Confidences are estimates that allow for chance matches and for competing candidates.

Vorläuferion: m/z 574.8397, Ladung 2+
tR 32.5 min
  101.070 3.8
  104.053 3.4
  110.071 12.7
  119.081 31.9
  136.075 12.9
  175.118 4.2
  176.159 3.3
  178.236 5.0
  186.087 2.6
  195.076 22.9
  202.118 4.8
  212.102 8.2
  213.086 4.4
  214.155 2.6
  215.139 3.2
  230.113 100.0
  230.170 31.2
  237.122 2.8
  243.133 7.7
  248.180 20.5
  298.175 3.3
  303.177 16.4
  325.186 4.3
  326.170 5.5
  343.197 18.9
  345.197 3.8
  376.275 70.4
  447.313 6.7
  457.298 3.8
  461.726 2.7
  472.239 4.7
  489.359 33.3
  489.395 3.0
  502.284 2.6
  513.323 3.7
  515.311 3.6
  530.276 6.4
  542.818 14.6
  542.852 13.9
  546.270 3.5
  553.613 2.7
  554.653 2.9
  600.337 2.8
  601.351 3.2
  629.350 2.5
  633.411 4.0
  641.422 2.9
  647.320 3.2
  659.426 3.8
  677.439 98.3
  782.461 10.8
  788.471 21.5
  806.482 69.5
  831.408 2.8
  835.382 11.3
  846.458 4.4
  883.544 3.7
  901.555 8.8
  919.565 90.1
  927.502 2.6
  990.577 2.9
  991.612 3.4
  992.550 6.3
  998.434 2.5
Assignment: TQLETSLK[TMT6plex]
Confidence in the match: 99%
PTMs: a TMT 6/10/11-plex tag on K8
Matched intensity: 68%
Protein: NADP-dependent oxidoreductase domain-containing protein (A0ABI7ZPU9)
Protein's organism: Felis catus
Order not shown by the fragments: T1-Q2, T5-S6
Ion assignments: immonium Q at 101.070; a2 at 202.118; b2-H2O at 212.102; b2-NH3 at 213.086; int. LE-CO at 215.139; b2 at 230.113; whole tag at 230.170; int. LE at 243.133; b3-H2O at 325.186; b3-NH3 at 326.170; b3 at 343.197; y1 at 376.275; b4 at 472.239; y2 at 489.359; y7-H2O++ at 515.311; y4-H2O at 659.426; y4 at 677.439; y5-H2O at 788.471; y5 at 806.482; y6-H2O at 901.555; y6 at 919.565

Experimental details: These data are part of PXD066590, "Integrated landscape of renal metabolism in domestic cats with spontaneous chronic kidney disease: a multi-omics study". The sample was sourced from Felis catus. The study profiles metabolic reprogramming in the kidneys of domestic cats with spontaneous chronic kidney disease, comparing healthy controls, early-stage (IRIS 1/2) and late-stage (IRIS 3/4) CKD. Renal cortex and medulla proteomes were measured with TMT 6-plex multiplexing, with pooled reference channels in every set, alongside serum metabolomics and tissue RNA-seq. The sample: material: kidney cortex. The sample was digested using trypsin. Measurements were performed with Orbitrap Fusion Lumos as the instrument.